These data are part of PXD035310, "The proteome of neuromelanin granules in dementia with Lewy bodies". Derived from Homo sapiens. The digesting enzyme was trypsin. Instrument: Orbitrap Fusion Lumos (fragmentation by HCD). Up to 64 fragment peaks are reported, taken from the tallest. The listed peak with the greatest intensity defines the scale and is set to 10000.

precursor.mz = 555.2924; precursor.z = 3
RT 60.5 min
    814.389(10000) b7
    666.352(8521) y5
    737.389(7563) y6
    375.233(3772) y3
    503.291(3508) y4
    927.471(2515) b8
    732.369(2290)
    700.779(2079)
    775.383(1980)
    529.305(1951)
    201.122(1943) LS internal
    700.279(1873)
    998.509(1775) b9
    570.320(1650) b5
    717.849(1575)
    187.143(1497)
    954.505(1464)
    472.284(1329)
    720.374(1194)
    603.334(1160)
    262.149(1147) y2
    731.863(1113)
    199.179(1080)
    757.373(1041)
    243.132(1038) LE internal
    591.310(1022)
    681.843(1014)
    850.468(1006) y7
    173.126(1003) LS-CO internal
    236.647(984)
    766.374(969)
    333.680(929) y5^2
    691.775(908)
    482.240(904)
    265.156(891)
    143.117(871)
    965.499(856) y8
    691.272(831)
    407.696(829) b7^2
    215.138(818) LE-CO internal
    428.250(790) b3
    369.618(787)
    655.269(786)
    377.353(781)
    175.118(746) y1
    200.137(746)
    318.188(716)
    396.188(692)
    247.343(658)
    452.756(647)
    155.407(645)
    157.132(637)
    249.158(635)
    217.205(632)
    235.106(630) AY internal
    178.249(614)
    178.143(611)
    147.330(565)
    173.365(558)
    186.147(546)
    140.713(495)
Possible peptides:
1) (cam)-KLEAAEDIAYQLSR (40%)
2) K(cam)LEAAEDIAYQLSR (15%)
3) KLE(cam)AAEDIAYQLSR (10%)
The peaks do not settle the modification site.
Precursor neutral mass: 1662.855 Da